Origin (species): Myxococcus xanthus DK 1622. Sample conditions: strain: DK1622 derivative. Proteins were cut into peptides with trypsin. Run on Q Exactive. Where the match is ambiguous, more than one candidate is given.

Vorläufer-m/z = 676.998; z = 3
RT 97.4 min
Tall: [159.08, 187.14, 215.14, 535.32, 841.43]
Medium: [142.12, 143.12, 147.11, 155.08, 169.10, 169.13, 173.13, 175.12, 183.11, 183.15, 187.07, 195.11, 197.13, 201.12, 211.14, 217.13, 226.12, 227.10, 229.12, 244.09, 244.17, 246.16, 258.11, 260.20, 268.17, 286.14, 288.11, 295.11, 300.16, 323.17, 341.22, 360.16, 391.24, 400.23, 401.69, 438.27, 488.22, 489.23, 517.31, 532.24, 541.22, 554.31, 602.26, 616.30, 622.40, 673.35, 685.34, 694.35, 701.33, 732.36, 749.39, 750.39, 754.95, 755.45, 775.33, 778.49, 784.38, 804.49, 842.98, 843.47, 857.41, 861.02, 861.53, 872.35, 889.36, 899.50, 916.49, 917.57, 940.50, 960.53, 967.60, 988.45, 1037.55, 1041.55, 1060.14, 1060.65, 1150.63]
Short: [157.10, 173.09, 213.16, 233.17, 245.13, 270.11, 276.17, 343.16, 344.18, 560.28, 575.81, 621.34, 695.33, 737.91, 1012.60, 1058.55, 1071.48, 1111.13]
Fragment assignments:
* 147.11 = y1
* 260.20 = y2
* 391.24 = y3
* 554.31 = y4
* 685.34 = y5
* 841.43 = y7
* 940.50 = y8
* 1041.55 = y9
* 749.39 = y13²⁺
* 159.08 = b2
* 288.11 = b3
* 532.24 = b5
* 775.33 = b7
* 889.36 = b8
* 988.45 = b9
* 270.11 = b3-H2O
* 872.35 = b8-NH3
* 1071.48 = b10-H2O
* 360.16 = int. PFD
* 602.26 = int. PFDQN
* 701.33 = int. PFDQNV
Sequence: TGEPFDQNVTVGVMYMLK (confidence 0.99)
Modifications: none | Monoisotopic mass: 2027.9696 Da | Bonds covered: 13 of 17 | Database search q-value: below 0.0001 | From protein: DNA-directed RNA polymerase subunit beta (rpoB, Q1D7U3) | Taxon: Myxococcus xanthus
Probable co-eluting peptide: TLEPLYDAIINHIPPPPK (3+, m/z 676.71): b2 215.14, y2 244.17, y3 341.22, b3 344.18, y4 438.27, y5 535.32, y9 1012.60